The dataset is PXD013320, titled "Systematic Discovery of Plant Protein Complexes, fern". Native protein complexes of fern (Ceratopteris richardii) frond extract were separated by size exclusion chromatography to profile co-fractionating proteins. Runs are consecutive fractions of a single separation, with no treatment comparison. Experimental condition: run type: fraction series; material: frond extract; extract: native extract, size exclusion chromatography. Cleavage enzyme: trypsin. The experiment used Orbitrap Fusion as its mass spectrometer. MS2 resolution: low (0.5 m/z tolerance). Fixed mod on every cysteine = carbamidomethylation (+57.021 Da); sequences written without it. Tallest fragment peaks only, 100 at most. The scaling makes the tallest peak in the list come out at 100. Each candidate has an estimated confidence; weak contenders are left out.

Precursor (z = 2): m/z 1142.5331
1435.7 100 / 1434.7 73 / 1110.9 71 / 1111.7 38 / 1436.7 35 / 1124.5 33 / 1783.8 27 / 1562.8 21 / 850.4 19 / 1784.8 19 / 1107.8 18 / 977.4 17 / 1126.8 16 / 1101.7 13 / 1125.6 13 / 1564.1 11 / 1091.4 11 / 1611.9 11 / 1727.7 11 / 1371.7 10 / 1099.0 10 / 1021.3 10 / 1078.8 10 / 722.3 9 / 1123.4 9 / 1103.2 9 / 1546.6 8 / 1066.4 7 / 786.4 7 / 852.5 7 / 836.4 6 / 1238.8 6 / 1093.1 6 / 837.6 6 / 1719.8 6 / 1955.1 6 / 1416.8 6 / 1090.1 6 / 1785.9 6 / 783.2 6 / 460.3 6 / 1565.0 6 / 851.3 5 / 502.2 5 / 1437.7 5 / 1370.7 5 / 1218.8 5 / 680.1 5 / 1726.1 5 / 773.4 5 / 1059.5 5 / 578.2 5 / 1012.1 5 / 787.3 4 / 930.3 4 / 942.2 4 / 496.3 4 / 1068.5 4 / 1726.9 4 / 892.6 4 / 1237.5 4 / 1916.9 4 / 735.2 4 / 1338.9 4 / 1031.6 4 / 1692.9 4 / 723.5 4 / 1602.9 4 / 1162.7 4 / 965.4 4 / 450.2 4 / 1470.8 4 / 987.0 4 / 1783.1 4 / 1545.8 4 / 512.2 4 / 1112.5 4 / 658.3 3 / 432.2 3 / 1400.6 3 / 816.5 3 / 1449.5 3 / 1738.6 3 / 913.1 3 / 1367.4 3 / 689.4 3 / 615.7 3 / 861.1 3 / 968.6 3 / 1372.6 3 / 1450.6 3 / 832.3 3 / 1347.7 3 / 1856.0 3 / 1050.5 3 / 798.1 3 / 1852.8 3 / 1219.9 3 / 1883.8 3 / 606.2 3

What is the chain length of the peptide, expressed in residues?
A total of 21 residues.

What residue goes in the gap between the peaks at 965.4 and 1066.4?
Gap of 101.0 observed, consistent with residue mass 101.0 for threonine (T).

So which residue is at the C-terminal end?
Arginine (R).

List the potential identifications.
M[+15.9949]PSAVGYQPTLGTEM[+15.9949]GSLQER, probability 99%

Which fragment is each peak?
mz,ion
432.2,y3
502.2,b5
689.4,y6
722.3,b7
723.5,b7 iso1
832.3,b8-H2O
836.4,y7
850.4,b8
851.3,b8 iso1
930.3,b9-NH3
965.4,y8
977.4,y18^2
1066.4,y9
1123.4,y10
1434.7,y13
1562.8,y14
1852.8,b18

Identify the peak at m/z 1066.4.
That's y9 at m/z 1066.4, in other words the last 9 residues (TEMGSLQER), charge 1+.

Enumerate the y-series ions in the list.
y3, y6, y7, y8, y9, y10, y13, y14 and y18.